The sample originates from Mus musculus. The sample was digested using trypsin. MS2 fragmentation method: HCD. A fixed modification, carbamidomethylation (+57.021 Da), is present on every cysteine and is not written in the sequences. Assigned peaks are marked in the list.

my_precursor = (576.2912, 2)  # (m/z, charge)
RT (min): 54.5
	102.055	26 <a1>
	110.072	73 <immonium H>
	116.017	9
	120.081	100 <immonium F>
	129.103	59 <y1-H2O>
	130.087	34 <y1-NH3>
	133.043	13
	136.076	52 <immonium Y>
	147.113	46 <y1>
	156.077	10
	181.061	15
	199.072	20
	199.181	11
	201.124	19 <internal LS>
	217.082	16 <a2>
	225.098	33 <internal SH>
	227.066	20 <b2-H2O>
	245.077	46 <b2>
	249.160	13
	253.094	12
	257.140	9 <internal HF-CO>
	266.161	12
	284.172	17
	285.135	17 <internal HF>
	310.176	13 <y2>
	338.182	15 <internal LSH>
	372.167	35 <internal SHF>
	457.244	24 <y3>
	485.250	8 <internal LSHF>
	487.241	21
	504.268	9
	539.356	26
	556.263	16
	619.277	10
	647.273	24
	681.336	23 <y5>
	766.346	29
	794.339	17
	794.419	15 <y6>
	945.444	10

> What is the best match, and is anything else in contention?
EDLLSHFYK
Match probability: 99%

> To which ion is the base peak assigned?
m/z 120.081 represents immonium F, namely the immonium ion of phenylalanine.

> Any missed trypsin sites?
No missed sites.